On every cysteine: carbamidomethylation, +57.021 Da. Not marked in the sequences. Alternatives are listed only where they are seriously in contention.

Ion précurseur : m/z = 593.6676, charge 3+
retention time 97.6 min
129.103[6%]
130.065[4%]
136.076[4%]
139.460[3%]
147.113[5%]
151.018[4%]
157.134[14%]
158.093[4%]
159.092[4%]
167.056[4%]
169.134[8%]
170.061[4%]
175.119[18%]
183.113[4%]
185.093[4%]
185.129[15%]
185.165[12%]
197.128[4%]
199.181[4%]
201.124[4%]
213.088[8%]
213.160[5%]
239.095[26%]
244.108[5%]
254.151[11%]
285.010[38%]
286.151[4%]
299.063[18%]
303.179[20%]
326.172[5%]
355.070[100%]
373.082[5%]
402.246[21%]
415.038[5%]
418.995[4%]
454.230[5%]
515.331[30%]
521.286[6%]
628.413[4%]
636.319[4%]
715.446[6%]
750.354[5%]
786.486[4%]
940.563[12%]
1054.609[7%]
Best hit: ASLPDLQNGPASLIVGAR - 0.90
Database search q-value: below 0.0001
Organism: Paracoccus denitrificans
Precursor neutral mass: 1777.981 Da
Order not shown by the fragments: A1-Q7, G9-P10, G16-A17
Assignments:
129.103[6%] <n/a>
130.065[4%] <n/a>
136.076[4%] <n/a>
139.460[3%] <n/a>
147.113[5%] <n/a>
151.018[4%] <n/a>
157.134[14%] <n/a>
158.093[4%] <y(1)-NH3>
159.092[4%] <n/a>
167.056[4%] <n/a>
169.134[8%] <n/a>
170.061[4%] <n/a>
175.119[18%] <y(1)>
183.113[4%] <n/a>
185.093[4%] <n/a>
185.129[15%] <n/a>
185.165[12%] <n/a>
197.128[4%] <n/a>
199.181[4%] <n/a>
201.124[4%] <n/a>
213.088[8%] <n/a>
213.160[5%] <n/a>
239.095[26%] <n/a>
244.108[5%] <n/a>
254.151[11%] <b(3)-H2O>
285.010[38%] <n/a>
286.151[4%] <y(3)-NH3>
299.063[18%] <n/a>
303.179[20%] <y(3)>
326.172[5%] <int. LPD>
355.070[100%] <n/a>
373.082[5%] <n/a>
402.246[21%] <y(4)>
415.038[5%] <n/a>
418.995[4%] <n/a>
454.230[5%] <int. PDLQ>
515.331[30%] <y(5)>
521.286[6%] <n/a>
628.413[4%] <y(6)>
636.319[4%] <n/a>
715.446[6%] <y(7)>
750.354[5%] <n/a>
786.486[4%] <y(8)>
940.563[12%] <y(10)>
1054.609[7%] <y(11)>

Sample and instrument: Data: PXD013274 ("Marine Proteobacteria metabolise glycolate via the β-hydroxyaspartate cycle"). The biological material was derived from Paracoccus denitrificans PD1222. Experimental condition: strain: PD1222; material: cells; time: mid-exponential phase; extract: SDS lysate, tryptic peptides (SP3). Protein cleavage by trypsin. Acquired on Q Exactive.